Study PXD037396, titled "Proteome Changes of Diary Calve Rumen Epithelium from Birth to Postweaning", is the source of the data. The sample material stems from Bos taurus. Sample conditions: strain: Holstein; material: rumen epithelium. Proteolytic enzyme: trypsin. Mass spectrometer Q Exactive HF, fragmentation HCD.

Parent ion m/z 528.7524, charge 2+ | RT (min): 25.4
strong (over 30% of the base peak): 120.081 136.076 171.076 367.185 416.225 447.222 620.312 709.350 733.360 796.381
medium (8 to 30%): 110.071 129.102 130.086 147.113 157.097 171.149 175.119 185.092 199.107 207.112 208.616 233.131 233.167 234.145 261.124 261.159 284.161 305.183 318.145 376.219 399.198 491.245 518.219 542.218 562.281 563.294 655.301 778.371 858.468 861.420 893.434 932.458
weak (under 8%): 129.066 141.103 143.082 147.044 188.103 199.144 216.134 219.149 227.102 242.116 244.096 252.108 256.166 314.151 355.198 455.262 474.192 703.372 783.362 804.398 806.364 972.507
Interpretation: YPSFADAASK
Assignment confidence: 99%
Elemental formula: C48H69N11O16
Error: -2.0 ppm
Intensity explained: 48%
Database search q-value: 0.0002
Taxon: Bos taurus
Observed mass: 1055.490 Da
Order taken from the database: none
Peaks accounted for: y_8 796.381, immonium F 120.081, immonium Y 136.076, y_9++ 447.222, y_7 709.350, y_6 562.281, y_1-H2O 129.102, y_9 893.434, internal-PS 185.092, a_2 233.131, y_4 376.219, y_1 147.113, y_2 234.145, internal-PS-CO 157.097, b_2 261.124, y_5 491.245, y_8-H2O 778.371, y_3 305.183, y_1-NH3 130.086, internal-AA 143.082, y_2-H2O 216.134